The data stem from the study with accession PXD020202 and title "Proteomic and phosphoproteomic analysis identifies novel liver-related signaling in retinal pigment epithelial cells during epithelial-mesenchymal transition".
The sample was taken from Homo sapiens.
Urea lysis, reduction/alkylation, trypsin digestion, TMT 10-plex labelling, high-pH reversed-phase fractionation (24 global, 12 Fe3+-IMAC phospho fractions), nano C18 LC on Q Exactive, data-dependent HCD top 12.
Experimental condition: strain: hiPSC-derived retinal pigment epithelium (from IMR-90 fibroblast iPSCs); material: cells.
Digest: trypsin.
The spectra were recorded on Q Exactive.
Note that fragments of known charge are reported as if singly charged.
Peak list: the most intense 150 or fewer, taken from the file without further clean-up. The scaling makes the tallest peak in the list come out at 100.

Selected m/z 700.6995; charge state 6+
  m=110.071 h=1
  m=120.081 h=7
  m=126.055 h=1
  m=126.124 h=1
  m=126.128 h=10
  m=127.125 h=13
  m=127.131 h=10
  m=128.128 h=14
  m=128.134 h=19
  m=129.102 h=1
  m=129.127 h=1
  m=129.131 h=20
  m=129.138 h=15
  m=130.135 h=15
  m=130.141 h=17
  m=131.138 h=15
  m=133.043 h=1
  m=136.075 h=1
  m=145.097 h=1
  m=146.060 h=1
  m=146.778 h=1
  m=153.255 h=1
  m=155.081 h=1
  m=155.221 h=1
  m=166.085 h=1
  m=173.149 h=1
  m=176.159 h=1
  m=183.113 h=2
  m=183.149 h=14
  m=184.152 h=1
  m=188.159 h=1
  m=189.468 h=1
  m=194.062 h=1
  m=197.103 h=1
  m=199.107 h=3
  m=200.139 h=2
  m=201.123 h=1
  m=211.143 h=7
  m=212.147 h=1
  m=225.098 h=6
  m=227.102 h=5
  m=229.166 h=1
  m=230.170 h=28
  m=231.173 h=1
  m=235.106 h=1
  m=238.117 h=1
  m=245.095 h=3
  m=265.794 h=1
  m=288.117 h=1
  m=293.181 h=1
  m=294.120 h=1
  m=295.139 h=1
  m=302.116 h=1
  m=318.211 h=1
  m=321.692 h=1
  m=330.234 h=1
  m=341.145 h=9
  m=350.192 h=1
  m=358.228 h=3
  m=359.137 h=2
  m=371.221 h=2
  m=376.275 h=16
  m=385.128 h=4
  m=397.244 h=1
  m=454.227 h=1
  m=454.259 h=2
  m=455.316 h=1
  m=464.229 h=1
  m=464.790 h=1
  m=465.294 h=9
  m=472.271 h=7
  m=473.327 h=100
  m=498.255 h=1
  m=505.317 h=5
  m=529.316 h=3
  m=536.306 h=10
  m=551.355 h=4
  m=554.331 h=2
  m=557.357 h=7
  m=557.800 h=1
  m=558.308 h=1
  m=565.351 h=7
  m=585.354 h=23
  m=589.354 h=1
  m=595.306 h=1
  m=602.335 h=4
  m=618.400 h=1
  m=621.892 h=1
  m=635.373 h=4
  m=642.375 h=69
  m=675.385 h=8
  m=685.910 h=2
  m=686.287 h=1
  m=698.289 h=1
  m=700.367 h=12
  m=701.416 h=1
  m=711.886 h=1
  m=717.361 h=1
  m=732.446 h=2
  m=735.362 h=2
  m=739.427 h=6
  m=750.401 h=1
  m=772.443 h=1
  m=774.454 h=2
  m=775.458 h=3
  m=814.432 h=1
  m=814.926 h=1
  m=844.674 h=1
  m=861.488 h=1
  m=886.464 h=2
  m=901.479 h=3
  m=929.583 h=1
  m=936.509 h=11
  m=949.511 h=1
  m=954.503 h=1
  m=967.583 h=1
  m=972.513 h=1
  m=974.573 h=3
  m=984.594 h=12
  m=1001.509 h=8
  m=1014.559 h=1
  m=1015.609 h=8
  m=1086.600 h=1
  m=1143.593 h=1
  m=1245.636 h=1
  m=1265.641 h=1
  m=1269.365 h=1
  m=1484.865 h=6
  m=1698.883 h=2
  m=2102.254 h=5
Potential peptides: {"SHC[+57.0215]IAEVEK[+229.1629]DAIPENLPPLTADFAEDK[+229.1629]DVC[+57.0215]K[+229.1629]": "90%"}
PTMs: carbamidomethylation on C3, a TMT 6/10/11-plex tag on K9, a TMT 6/10/11-plex tag on K27, carbamidomethylation on C30 and a TMT 6/10/11-plex tag on K31 | Calculated monoisotopic mass: 4198.1535 Da | Precursor mass error: -0.0 ppm | Matched intensity: 35% | Bond coverage: 10 of 30 | Organism: Bos taurus | Precursor neutral mass: 4198.153 Da | Order not shown by the fragments: S1-H2, I4-E6, V7-A11, I12-F23, A24-D26
Fragment annotation:
376.275: y1+
536.306: y2+
635.373: y3+
750.401: y4+
554.331: y5++
711.886: y8++
225.098: b2+
385.128: b3+
698.289: b6+
735.362: b11++
1265.641: b9-H2O+
197.103: a2+
110.071: immonium H
120.081: immonium F
133.043: immonium C(cam)
230.170: intact tag
126.124: reporter ion
126.128: reporter ion
127.125: reporter ion
127.131: reporter ion
128.128: reporter ion
128.134: reporter ion
129.127: reporter ion
129.131: reporter ion
129.138: reporter ion
130.135: reporter ion
130.141: reporter ion
131.138: reporter ion
231.173: intact tag isotope